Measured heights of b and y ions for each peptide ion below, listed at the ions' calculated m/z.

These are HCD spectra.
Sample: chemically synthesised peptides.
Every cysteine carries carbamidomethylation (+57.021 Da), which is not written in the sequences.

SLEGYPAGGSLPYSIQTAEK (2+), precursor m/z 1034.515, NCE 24
147.113 3 y1
201.123 15 b2
276.155 4 y2
330.166 7 b3
347.193 5 y3
387.187 24 b4
550.251 30 b5
576.299 14 y5
647.304 3 b6
675.849 1 y13^2
689.383 4 y6
718.341 5 b7
759.894 100 y15^2
775.362 3 b8
776.415 9 y7
832.384 4 b9
841.425 11 y16^2
869.936 5 y17^2
919.416 3 b10
934.457 3 y18^2
939.478 2 y8
1032.500 7 b11
1036.531 59 y9
1149.615 8 y10
1236.647 7 y11
1292.616 2 b13
1293.668 9 y12
1350.690 18 y13
1421.727 5 y14
1492.732 1 b15
1518.780 88 y15
1681.843 1 y16
1738.865 1 y17

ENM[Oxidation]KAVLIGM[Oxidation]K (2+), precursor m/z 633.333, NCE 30
147.113 54 y1
244.093 11 b2
294.148 20 y2
351.170 100 y3
391.128 11 b3
464.254 47 y4
511.790 27 y9^2
568.812 37 y10^2
577.338 46 y5
676.406 43 y6
689.329 24 b6
747.443 65 y7
802.413 10 b7
875.538 35 y8
915.497 12 b8
972.518 9 b9
1119.554 9 b10

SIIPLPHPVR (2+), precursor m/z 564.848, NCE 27
175.119 4 y1
201.123 41 b2
303.180 16 y5^2
314.207 13 b3
371.240 5 y3
408.248 68 y7^2
411.260 4 b4
464.790 28 y8^2
508.299 1 y4
605.352 28 y5
718.436 3 y6
758.456 1 b7
815.489 100 y7
928.573 7 y8

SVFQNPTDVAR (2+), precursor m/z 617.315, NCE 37
175.119 44 y1
187.108 21 b2
246.156 9 y2
329.680 6 y6^2
334.176 6 b3
345.224 30 y3
460.251 8 y4
561.299 7 y5
658.352 100 y6
772.395 61 y7
900.453 23 y8
1047.522 24 y9

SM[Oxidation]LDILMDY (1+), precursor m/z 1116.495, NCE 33
182.081 1 y1
235.075 72 b2
297.108 6 y2
348.159 27 b3
428.149 5 y3
463.186 100 b4
541.233 1 y4
576.270 31 b5
654.317 1 y5
689.354 8 b6
820.394 1 b7

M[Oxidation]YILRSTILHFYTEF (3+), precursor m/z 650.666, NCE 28
166.086 100 y1
311.106 5 b2
396.177 4 y3
424.190 6 b3
537.274 4 b4
554.315 6 b9^2
622.845 49 b10^2
696.379 37 b11^2
763.904 12 y12^2
777.911 19 b12^2
820.446 29 y13^2
828.434 20 b13^2
892.956 20 b14^2
994.539 11 b8
1107.623 23 b9